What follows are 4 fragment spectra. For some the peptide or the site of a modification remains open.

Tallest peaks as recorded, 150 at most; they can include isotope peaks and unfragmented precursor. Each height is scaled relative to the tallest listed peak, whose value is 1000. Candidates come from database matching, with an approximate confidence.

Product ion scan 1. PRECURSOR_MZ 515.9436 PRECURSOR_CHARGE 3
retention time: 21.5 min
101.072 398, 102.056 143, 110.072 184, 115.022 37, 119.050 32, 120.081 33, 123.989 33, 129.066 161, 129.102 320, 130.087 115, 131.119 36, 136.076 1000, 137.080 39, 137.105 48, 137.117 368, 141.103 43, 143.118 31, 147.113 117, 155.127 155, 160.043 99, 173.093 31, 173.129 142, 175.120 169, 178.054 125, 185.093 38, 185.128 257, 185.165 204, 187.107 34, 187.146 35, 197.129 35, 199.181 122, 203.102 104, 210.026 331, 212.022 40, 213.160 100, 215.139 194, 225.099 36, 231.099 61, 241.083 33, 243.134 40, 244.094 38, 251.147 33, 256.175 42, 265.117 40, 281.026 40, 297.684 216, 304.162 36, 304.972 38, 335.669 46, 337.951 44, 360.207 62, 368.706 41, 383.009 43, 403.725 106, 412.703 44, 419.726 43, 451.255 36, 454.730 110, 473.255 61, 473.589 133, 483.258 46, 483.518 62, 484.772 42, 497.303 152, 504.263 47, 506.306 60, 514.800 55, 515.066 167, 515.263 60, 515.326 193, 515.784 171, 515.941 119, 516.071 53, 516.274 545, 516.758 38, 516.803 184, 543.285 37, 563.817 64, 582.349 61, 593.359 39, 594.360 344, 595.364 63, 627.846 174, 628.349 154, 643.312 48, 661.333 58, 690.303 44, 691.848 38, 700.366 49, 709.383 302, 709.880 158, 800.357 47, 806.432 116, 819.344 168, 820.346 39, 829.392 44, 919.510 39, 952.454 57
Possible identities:
1. GAYQDR[+10.0083]DK[+8.0142]PAQIR[+10.0083]: 0.99
Precursor mass error: +2.3 ppm
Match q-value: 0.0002
Peak assignments:
| m/z | ion |
|---|---|
| 101.072 | a2 |
| 129.066 | b2 |
| 136.076 | imm(Y) |
| 137.080 | imm(Y) M+1 |
| 185.128 | y1 |
| 297.684 | y5²⁺ |
| 473.255 | y11³⁺ |
| 497.303 | y4 |
| 506.306 | y8²⁺ |
| 515.941 | precursor³⁺ |
| 563.817 | y9²⁺ |
| 594.360 | y5 |
| 595.364 | y5 M+1 |
| 627.846 | y10²⁺ |
| 628.349 | y10²⁺ M+1 |
| 700.366 | y11-H2O²⁺ |
| 709.383 | y11²⁺ |
| 709.880 | y11²⁺ M+1 |
| 952.454 | b8 |

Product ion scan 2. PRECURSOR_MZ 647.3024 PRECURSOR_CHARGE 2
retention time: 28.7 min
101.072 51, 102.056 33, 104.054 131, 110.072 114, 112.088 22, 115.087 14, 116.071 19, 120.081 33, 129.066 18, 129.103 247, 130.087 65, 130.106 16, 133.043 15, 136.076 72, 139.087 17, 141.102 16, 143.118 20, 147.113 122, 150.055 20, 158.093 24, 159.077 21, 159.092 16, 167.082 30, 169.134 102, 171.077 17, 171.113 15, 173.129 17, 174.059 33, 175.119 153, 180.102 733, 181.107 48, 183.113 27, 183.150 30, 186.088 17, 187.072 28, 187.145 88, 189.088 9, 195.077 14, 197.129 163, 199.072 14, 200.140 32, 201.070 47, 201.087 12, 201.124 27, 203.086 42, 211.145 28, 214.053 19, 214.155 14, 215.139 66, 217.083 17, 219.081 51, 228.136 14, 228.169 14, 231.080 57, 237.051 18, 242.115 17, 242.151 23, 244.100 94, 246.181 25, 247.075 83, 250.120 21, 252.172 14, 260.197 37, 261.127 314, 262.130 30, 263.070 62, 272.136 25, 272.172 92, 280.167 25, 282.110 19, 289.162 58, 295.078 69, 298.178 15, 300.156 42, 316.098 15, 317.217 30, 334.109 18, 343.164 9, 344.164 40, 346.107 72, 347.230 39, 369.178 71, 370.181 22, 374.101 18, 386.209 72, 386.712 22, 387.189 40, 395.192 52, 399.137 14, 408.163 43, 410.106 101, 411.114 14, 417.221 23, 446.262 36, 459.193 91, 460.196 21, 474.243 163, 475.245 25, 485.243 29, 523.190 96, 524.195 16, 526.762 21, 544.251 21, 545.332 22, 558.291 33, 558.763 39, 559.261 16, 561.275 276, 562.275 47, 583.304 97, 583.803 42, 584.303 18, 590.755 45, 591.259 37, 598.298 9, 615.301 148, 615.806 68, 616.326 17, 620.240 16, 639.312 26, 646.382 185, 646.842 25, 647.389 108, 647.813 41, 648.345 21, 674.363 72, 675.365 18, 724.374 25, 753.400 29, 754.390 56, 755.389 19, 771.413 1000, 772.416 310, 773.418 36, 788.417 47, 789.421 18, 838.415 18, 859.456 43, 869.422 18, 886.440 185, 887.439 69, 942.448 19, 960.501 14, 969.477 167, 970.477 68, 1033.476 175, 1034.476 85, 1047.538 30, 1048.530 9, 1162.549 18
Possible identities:
1. LMM[+31.9898]DPLSGQNR: 0.75
2. LM[+31.9898]MDPLSGQNR: 0.15
Peak assignments (top candidate):
| m/z | ion |
|---|---|
| 101.072 | imm(Q) |
| 104.054 | imm(M) |
| 112.088 | imm(R-NH3) |
| 158.093 | y1-NH3 |
| 175.119 | y1 |
| 272.136 | y2-NH3 |
| 280.167 | int. PLS-H2O |
| 289.162 | y2 |
| 298.178 | int. PLS |
| 386.209 | y7²⁺ |
| 386.712 | y7²⁺ M+1 |
| 408.163 | b3 |
| 410.106 | int. MM[+31.9898]D |
| 411.114 | int. MM[+31.9898]D M+1 |
| 417.221 | y3 |
| 474.243 | y4 |
| 475.245 | y4 M+1 |
| 523.190 | b4 |
| 524.195 | b4 M+1 |
| 544.251 | y5-NH3 |
| 561.275 | y5 |
| 562.275 | y5 M+1 |
| 590.755 | y10²⁺ |
| 591.259 | y10²⁺ M+1 |
| 620.240 | b5 |
| 674.363 | y6 |
| 675.365 | y6 M+1 |
| 753.400 | y7-H2O |
| 754.390 | y7-NH3 |
| 755.389 | y7-NH3 M+1 |
| 771.413 | y7 |
| 772.416 | y7 M+1 |
| 773.418 | y7 M+2 |
| 886.440 | y8 |
| 887.439 | y8 M+1 |

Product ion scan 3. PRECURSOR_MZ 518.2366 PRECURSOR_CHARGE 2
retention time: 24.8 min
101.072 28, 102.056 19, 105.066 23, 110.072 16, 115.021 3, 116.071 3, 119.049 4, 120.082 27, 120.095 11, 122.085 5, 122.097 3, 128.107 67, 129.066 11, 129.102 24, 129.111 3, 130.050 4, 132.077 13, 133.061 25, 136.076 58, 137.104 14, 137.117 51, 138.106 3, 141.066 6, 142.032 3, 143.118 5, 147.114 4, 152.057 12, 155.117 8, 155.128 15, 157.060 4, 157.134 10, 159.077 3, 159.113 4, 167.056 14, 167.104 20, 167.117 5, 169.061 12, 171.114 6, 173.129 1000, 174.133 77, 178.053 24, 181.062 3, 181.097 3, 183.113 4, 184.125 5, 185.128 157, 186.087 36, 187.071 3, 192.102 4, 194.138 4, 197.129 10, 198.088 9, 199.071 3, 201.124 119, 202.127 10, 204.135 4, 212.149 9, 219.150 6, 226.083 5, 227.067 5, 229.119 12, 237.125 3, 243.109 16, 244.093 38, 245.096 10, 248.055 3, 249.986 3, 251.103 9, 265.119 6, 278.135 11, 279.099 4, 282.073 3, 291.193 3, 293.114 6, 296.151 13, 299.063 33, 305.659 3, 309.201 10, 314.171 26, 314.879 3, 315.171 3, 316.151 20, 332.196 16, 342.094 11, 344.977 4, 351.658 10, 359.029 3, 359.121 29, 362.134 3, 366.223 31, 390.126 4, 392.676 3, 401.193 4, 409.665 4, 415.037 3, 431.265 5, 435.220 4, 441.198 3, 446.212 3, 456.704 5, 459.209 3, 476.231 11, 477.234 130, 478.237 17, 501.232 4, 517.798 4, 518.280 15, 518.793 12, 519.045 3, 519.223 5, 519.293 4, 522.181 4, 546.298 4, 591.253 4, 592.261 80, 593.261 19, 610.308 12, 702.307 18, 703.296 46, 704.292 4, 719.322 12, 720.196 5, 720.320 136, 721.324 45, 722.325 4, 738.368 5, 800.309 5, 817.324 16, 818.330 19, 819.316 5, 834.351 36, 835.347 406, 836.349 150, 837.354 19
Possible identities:
1. SIDQDYER[+10.0083]: 0.99
Precursor mass error: +4.1 ppm
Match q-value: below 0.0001
Peak assignments:
| m/z | ion |
|---|---|
| 101.072 | imm(Q) |
| 102.056 | imm(E) |
| 136.076 | imm(Y) |
| 167.117 | y1-H2O |
| 173.129 | a2 |
| 174.133 | a2 M+1 |
| 183.113 | b2-H2O |
| 185.128 | y1 |
| 201.124 | b2 |
| 202.127 | b2 M+1 |
| 229.119 | int. ID |
| 244.093 | int. DQ |
| 245.096 | int. DQ M+1 |
| 251.103 | int. DY-CO |
| 265.119 | int. YE-CO |
| 279.099 | int. DY |
| 293.114 | int. YE |
| 314.171 | y2 |
| 315.171 | y2 M+1 |
| 316.151 | b3 |
| 351.658 | y5-H2O²⁺ |
| 359.121 | int. DQD |
| 409.665 | y6-NH3²⁺ |
| 477.234 | y3 |
| 478.237 | y3 M+1 |
| 522.181 | int. DQDY |
| 592.261 | y4 |
| 593.261 | y4 M+1 |
| 702.307 | y5-H2O |
| 703.296 | y5-NH3 |
| 720.320 | y5 |
| 721.324 | y5 M+1 |
| 722.325 | y5 M+2 |
| 835.347 | y6 |
| 836.349 | y6 M+1 |
| 837.354 | y6 M+2 |

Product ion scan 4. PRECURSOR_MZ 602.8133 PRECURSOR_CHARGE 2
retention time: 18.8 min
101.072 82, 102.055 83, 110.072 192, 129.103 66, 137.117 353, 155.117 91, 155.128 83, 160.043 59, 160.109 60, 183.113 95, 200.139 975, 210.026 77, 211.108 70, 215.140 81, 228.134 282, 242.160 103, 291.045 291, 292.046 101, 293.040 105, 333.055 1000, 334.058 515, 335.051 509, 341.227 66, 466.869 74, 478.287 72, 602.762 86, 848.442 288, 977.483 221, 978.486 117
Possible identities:
1. NLEGANQHVSK[+8.0142]: 0.99
Precursor mass error: +2.7 ppm
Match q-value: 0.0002
Peak assignments:
| m/z | ion |
|---|---|
| 101.072 | imm(Q) |
| 102.055 | imm(E) |
| 110.072 | imm(H) |
| 137.117 | y1-H2O |
| 155.128 | y1 |
| 200.139 | a2 |
| 211.108 | b2-NH3 |
| 228.134 | b2 |
| 242.160 | y2 |
| 341.227 | y3 |
| 478.287 | y4 |
| 848.442 | y8 |
| 977.483 | y9 |
| 978.486 | y9 M+1 |

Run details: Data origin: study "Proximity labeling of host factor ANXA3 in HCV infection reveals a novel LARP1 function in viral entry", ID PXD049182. Cleaved with trypsin. Setup: Q Exactive, HCD.